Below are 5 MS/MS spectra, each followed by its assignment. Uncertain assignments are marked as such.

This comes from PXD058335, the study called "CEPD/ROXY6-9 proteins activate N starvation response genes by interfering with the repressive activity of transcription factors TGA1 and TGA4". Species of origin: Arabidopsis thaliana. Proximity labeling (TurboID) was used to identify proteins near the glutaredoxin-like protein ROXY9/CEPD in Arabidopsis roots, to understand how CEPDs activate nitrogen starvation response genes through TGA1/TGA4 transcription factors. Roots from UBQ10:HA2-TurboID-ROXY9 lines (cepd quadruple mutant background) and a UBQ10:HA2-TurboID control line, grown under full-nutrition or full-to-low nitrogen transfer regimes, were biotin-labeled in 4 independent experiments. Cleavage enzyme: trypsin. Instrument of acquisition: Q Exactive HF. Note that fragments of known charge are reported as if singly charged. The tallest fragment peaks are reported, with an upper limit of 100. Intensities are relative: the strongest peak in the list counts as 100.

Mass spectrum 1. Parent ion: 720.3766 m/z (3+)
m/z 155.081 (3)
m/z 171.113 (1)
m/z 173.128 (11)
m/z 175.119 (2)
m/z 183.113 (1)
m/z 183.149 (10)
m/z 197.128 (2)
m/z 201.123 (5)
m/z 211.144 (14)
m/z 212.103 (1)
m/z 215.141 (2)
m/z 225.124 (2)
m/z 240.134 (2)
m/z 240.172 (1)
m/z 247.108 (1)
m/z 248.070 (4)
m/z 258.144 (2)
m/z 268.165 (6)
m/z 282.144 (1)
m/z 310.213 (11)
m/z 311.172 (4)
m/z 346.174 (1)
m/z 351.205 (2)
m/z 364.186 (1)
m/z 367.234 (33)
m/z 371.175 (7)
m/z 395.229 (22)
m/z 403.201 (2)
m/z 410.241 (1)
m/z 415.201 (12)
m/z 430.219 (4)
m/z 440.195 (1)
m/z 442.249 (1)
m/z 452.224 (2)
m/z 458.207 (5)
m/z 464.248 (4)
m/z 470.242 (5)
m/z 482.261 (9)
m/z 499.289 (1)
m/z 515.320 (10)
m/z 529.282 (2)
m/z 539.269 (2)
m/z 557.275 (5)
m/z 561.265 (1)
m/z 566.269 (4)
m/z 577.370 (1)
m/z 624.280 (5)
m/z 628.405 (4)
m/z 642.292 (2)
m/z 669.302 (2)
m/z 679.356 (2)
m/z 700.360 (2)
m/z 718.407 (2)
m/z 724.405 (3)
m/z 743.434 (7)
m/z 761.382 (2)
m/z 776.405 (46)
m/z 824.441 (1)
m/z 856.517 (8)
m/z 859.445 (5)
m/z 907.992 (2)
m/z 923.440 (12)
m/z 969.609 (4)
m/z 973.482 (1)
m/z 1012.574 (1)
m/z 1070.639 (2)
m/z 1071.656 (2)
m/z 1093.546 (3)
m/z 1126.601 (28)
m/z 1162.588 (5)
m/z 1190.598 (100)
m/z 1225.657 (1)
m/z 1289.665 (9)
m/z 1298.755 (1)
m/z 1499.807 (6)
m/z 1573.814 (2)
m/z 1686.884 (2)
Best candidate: QIGISC(cam)PIVPGIM(ox)PINNYR as its M+1 isotope
Probability: 99%
Mods: carbamidomethylation on C6 and oxidation on M13 | Monoisotopic mass: 2157.1075 Da | Bond coverage: 11 of 18 | Species: Arabidopsis thaliana
Assignments:
| m/z | ion |
|---|---|
| 155.081 | int(PG) |
| 171.113 | int(IG) |
| 173.128 | int(IS-CO) |
| 175.119 | y1 |
| 183.113 | int(IS-H2O) |
| 183.149 | int(PI-CO) |
| 197.128 | int(VP) |
| 201.123 | int(IS) |
| 211.144 | int(PI) |
| 225.124 | b2-NH3 |
| 240.134 | int(GIS-H2O) |
| 248.070 | int(SC(cam)) |
| 258.144 | int(GIS) |
| 268.165 | int(PGI) |
| 282.144 | b3-NH3 |
| 310.213 | int(PIV) |
| 367.234 | int(IVPG) |
| 371.175 | int(C(cam)PI) |
| 395.229 | b4-NH3 |
| 415.201 | int(PGIM(ox)) |
| 452.224 | y3 |
| 458.207 | int(ISC(cam)P) |
| 470.242 | int(C(cam)PIV) |
| 482.261 | b5-NH3 |
| 499.289 | b5 |
| 566.269 | y4 |
| 577.370 | int(PIVPGI) |
| 642.292 | b6-NH3 |
| 679.356 | y5 |
| 776.405 | y6 |
| 859.445 | y7-CH4SO |
| 923.440 | y7 |
| 1093.546 | y9 |
| 1126.601 | y10-CH4SO |
| 1190.598 | y10 |
| 1289.665 | y11 |
| 1499.807 | y13 |

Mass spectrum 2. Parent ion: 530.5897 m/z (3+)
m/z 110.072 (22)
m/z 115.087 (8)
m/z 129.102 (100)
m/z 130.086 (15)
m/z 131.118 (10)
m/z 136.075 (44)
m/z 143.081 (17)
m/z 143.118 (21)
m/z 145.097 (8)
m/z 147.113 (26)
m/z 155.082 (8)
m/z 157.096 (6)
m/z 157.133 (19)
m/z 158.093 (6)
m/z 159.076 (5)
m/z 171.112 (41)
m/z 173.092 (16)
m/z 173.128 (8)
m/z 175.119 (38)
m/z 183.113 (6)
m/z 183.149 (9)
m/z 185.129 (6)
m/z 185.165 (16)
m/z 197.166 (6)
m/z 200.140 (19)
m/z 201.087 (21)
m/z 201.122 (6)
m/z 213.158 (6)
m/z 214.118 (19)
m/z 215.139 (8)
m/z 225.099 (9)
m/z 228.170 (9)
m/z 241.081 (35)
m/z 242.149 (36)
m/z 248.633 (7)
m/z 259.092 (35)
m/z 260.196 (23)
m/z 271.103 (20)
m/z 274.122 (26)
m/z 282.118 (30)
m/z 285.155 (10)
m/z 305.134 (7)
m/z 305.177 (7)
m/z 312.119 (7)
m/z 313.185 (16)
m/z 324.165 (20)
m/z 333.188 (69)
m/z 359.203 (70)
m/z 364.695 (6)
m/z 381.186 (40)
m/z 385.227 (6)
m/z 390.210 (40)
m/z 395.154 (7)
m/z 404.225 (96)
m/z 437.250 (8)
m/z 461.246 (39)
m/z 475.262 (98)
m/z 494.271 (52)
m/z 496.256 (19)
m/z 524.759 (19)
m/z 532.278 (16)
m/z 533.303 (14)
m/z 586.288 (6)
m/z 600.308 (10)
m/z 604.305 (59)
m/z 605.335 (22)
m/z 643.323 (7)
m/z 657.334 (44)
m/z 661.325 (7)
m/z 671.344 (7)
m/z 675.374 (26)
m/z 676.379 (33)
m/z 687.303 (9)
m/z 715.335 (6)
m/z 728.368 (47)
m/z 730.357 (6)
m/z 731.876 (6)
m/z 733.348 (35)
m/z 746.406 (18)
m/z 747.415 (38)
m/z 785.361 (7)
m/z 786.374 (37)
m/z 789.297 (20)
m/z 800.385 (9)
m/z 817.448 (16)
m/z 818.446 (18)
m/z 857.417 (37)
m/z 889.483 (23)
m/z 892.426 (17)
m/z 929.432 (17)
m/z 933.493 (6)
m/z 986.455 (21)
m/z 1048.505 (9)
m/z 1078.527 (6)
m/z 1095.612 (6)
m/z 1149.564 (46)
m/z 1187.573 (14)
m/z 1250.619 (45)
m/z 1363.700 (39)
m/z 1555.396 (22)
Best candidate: SH(cam)VIYAEEEAAGTR
Probability: 60%
Close rivals: (cam)-SHVIYAEEEAAGTR [10%]; anything else [30%]
Localization is not certain.
Assignments, assuming the first:
| m/z | ion |
|---|---|
| 110.072 | imm(H) |
| 136.075 | imm(Y) |
| 158.093 | y1-NH3 |
| 175.119 | y1 |
| 282.118 | b2 |
| 333.188 | y3 |
| 364.695 | b6++ |
| 381.186 | b3 |
| 404.225 | y4 |
| 475.262 | y5 |
| 494.271 | b4 |
| 586.288 | y6-H2O |
| 604.305 | y6 |
| 657.334 | b5 |
| 715.335 | y7-H2O |
| 728.368 | b6 |
| 733.348 | y7 |
| 857.417 | b7 |
| 986.455 | b8 |

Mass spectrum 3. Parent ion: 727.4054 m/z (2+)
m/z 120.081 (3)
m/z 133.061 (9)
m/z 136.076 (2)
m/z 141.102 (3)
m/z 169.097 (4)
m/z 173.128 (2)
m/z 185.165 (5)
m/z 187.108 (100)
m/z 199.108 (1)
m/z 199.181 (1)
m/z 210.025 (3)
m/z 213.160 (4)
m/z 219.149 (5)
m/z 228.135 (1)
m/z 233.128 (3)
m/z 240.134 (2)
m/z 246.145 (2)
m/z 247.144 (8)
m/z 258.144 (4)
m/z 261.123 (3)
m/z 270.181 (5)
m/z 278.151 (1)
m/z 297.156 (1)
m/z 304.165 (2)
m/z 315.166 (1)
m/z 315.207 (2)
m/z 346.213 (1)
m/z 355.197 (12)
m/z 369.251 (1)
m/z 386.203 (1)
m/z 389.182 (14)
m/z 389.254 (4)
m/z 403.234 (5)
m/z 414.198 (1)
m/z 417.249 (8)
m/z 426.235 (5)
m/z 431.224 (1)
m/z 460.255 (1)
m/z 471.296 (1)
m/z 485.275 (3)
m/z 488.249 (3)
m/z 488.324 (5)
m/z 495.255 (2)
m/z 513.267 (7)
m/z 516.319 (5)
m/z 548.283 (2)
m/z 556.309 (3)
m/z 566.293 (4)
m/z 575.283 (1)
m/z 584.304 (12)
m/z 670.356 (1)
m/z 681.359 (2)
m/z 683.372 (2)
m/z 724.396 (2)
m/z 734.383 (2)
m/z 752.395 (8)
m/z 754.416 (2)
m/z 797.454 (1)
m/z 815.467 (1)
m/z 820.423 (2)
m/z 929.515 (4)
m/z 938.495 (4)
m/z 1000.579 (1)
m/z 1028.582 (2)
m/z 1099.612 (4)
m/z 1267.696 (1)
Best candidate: VFVGLPTTGGVAPAPA
Probability: 99%
Mods: none | Monoisotopic mass: 1452.7977 Da | Bond coverage: 10 of 15 | Species: Arabidopsis thaliana
Assignments:
| m/z | ion |
|---|---|
| 120.081 | imm(F) |
| 169.097 | y2-H2O |
| 187.108 | y2 |
| 199.108 | int(PT) |
| 219.149 | a2 |
| 228.135 | int(GVA) |
| 240.134 | y3-H2O |
| 247.144 | b2 |
| 258.144 | y3 |
| 270.181 | int(VGL) |
| 304.165 | int(FVG) |
| 315.166 | int(TGGV) |
| 346.213 | b3 |
| 355.197 | y4 |
| 403.234 | b4 |
| 414.198 | int(PTTGG) |
| 417.249 | int(FVGL) |
| 426.235 | y5 |
| 488.324 | a5 |
| 513.267 | int(PTTGGV) |
| 516.319 | b5 |
| 797.454 | b8-H2O |
| 815.467 | b8 |
| 929.515 | b10 |
| 938.495 | y11 |
| 1000.579 | a11 |
| 1028.582 | b11 |
| 1099.612 | b12 |
| 1267.696 | b14 |

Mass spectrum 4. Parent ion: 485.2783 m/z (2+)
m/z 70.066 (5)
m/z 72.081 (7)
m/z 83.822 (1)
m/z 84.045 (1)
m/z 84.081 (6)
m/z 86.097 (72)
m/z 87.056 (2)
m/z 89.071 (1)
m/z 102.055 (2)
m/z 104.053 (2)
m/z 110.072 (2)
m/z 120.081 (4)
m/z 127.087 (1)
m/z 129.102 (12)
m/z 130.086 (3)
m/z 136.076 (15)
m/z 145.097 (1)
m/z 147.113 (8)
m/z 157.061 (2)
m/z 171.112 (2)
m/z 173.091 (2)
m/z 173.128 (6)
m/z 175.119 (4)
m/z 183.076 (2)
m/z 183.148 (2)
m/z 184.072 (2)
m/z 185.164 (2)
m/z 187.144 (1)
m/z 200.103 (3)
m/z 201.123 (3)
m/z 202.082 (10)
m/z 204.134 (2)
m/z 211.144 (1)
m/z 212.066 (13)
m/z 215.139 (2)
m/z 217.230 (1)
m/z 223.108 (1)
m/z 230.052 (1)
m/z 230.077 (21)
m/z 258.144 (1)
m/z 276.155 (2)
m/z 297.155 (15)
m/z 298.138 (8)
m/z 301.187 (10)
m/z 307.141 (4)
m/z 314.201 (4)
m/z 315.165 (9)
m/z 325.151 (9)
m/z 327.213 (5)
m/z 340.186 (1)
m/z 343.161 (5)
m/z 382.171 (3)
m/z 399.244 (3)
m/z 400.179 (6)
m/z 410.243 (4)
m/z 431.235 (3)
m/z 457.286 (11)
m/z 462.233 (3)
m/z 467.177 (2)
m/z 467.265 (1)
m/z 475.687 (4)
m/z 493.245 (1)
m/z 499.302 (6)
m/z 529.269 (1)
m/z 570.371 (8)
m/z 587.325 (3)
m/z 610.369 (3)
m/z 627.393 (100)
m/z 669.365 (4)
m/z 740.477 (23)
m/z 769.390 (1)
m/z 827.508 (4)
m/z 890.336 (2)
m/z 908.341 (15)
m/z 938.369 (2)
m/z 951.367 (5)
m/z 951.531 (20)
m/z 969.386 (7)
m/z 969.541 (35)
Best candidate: (fo)-NSIGIRPGK
Probability: 85%
Close rivals: anything else [15%]
Mods: formylation on the N-terminus | Monoisotopic mass: 968.5403 Da | Bond coverage: 8 of 8
Assignments:
| m/z | ion |
|---|---|
| 70.066 | imm(P) |
| 84.081 | imm(K-NH3) |
| 86.097 | imm(L/I) |
| 87.056 | imm(N) |
| 129.102 | y1-H2O |
| 130.086 | y1-NH3 |
| 147.113 | y1 |
| 171.112 | int(IG) |
| 173.128 | int(SI-CO) |
| 201.123 | int(SI) |
| 202.082 | a2 |
| 204.134 | y2 |
| 212.066 | b2-H2O |
| 230.077 | b2 |
| 258.144 | int(SIG) |
| 301.187 | y3 |
| 314.201 | y6++ |
| 315.165 | a3 |
| 325.151 | b3-H2O |
| 327.213 | int(GIR) |
| 343.161 | b3 |
| 382.171 | b4-H2O |
| 400.179 | b4 |
| 457.286 | y4 |
| 570.371 | y5 |
| 610.369 | y6-NH3 |
| 627.393 | y6 |
| 669.365 | b6 |
| 740.477 | y7 |
| 827.508 | y8 |
| 969.541 | precursor |

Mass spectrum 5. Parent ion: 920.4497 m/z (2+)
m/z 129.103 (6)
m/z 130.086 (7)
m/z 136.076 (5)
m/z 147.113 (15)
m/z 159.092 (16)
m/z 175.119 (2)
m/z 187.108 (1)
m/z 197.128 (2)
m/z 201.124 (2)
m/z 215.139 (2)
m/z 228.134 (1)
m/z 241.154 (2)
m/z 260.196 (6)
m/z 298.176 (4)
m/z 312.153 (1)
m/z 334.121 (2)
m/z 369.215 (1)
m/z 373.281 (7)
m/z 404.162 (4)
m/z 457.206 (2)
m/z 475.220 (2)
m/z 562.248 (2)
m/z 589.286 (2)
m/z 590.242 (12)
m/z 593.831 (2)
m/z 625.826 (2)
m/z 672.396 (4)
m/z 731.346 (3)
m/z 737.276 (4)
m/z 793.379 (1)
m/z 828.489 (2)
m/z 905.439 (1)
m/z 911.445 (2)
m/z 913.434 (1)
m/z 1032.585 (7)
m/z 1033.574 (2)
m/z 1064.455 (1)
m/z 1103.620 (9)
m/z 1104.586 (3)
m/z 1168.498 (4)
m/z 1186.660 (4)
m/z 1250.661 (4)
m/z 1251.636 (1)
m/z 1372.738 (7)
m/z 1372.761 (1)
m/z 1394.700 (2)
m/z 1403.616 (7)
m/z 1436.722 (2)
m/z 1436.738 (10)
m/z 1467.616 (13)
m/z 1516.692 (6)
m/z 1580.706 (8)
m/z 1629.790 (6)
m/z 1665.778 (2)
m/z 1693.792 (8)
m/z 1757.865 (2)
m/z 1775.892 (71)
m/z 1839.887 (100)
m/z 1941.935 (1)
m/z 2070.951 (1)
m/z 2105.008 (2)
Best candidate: C(pyrocam)FIWM(ox)AGFRPSDLIK
Probability: 70%
Close rivals: anything else [30%]
Assignments:
| m/z | ion |
|---|---|
| 129.103 | y1-H2O |
| 130.086 | y1-NH3 |
| 147.113 | y1 |
| 159.092 | imm(W) |
| 260.196 | y2 |
| 373.281 | y3 |
| 404.162 | b3 |
| 562.248 | a4 |
| 590.242 | b4 |
| 593.831 | y11-CH4SO++ |
| 625.826 | y11++ |
| 672.396 | y6 |
| 737.276 | b5 |
| 828.489 | y7 |
| 911.445 | precursor-H2O++ |
| 1032.585 | y9 |
| 1103.620 | y10 |
| 1168.498 | b9 |
| 1186.660 | y11-CH4SO |
| 1250.661 | y11 |
| 1372.738 | y12-CH4SO |
| 1403.616 | b12-CH4SO |
| 1436.738 | y12 |
| 1467.616 | b12 |
| 1580.706 | b13 |
| 1629.790 | b14-CH4SO |
| 1693.792 | b14 |
| 1839.887 | precursor |